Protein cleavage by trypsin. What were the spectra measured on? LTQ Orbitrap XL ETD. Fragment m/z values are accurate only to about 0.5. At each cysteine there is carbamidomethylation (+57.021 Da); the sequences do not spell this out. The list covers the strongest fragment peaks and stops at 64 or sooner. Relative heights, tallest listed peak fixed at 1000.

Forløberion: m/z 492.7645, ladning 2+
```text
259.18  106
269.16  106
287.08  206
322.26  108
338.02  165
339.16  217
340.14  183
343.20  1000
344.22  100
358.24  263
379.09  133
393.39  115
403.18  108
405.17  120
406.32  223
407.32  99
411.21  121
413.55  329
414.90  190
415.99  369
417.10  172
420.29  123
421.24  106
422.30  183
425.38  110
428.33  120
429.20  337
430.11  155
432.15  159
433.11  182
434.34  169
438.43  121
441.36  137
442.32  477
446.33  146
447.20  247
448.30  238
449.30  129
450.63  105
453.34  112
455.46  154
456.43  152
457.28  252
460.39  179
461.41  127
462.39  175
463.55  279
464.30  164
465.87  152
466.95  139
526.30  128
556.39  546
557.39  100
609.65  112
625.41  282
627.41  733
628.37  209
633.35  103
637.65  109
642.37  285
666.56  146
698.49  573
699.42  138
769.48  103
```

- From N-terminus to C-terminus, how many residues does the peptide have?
  It contains 11 residues.

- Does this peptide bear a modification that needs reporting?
  None.

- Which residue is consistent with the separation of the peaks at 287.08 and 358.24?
  The gap comes to 71.16. The residue that fits is alanine (A), residue mass 71.04.

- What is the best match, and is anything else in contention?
  - ASGAAANVPAR (confidence 99%)

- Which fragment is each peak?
  * 343.20 = y3
* 442.32 = y4
* 556.39 = y5
* 627.41 = y6
* 698.49 = y7
* 769.48 = y8
* 287.08 = b4
* 358.24 = b5
* 429.20 = b6
* 642.37 = b8
* 269.16 = b4-H2O
* 411.21 = b6-H2O
* 526.30 = b7-NH3
* 259.18 = a4
* 557.39 = y5 13C
* 628.37 = y6 13C
* 699.42 = y7 13C

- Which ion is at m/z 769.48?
  m/z 769.48: y8, the last 8 residues (AAANVPAR), charge 1+.

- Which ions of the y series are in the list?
  y3, y4, y5, y6, y7 and y8.

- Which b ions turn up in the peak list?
  b4, b5, b6 and b8.